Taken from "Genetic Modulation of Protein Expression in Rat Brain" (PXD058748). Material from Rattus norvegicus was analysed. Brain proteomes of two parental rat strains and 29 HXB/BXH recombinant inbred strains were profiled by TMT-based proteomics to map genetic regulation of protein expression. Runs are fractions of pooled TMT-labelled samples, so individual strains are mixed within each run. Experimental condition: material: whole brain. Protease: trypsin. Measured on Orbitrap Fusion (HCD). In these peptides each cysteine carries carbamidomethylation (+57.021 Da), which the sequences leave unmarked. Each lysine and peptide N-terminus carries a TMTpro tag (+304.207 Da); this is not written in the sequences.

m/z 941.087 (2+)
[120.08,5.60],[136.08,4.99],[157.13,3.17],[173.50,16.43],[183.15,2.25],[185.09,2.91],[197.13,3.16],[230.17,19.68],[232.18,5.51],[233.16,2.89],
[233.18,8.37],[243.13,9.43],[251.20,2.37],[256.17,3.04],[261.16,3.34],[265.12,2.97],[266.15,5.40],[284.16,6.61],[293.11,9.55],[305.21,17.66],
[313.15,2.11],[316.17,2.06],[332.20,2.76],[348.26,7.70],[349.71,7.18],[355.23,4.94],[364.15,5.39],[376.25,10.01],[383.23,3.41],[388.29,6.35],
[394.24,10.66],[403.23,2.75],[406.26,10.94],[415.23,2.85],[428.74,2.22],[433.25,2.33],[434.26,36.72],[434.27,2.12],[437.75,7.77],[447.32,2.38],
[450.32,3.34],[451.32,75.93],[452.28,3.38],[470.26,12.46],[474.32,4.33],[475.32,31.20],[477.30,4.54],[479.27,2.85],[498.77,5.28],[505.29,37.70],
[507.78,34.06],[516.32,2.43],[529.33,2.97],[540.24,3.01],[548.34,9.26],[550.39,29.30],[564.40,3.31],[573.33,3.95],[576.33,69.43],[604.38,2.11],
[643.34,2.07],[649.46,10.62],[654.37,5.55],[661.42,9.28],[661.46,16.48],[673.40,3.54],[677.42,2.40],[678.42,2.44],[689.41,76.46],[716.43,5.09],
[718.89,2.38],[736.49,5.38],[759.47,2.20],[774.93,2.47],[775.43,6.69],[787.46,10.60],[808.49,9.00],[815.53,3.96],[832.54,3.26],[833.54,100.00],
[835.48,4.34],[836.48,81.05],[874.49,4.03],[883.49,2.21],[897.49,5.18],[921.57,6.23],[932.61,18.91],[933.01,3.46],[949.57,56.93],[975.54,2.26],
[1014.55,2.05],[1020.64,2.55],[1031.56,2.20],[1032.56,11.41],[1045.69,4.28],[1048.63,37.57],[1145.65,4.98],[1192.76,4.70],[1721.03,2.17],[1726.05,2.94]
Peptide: EAALFIVPSVVK
Est. probability: 99%
Modified residues: only the fixed ones
Formula: C77[13C]14H151N15[15N]4O22
Bonds covered: 11 of 11
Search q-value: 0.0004
From protein: Krev interaction trapped protein 1 (Krit1, A6K277)
Residues: 107-118
Neutral mass: 1880.159 Da
Order not fixed by the main ion series: none
Assignments:
833.54 y5+
836.48 b5+
689.41 b4+
451.32 y1+
576.33 b3+
949.57 b6+
505.29 b2+
1048.63 b7+
434.26 b1+
550.39 y2+
932.61 y6+
305.21 tag ion
406.26 a1+
649.46 y3+
661.42 a4+
548.34 a3+
808.49 a5+
284.16 internal VPS
921.57 a6+
120.08 F immonium
266.15 internal VPS-H2O
736.49 y4+
1192.76 y8+
477.30 a2+
1045.69 y7+
815.53 y5-H2O+
383.23 internal VPSV
261.16 internal LF
197.13 internal VP
256.17 internal AAL
185.09 internal PS
233.16 internal LF-CO
332.20 internal ALF
403.23 internal AALF
1020.64 a7+